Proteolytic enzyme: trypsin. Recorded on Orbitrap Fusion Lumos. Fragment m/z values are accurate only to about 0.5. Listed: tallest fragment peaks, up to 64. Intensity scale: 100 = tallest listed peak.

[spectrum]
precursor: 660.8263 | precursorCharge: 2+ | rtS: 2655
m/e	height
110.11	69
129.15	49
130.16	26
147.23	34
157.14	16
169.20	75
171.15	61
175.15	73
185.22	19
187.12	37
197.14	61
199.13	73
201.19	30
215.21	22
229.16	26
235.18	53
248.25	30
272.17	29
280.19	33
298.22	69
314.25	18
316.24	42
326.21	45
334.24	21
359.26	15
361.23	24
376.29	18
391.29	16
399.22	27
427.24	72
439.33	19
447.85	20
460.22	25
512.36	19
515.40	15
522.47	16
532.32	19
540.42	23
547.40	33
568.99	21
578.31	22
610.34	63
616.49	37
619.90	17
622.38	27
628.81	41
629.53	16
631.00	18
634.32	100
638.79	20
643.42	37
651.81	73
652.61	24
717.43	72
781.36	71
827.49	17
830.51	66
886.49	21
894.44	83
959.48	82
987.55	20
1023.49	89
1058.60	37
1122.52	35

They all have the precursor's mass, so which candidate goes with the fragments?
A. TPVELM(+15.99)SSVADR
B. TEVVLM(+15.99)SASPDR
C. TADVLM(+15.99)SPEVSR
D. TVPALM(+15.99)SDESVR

A, namely TPVELM(+15.99)SSVADR. Matched b and y ions stand at 17 for A, 3 for B, 3 for C and 8 for D.

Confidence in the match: 99%
Ion assignments:
157.14 y1-H2O+
171.15 a2+
175.15 y1+
199.13 b2+
272.17 y2-H2O+
280.19 b3-H2O+
298.22 b3+
361.23 y3+
391.29 y7++
399.22 a4+
427.24 b4+
447.85 y8++
460.22 y4+
512.36 a5+ or y9++
540.42 b5+
547.40 y5+
610.34 y11++
634.32 y6+
651.81 precursor-H2O++
781.36 y7+
894.44 y8+
1023.49 y9+
1122.52 y10+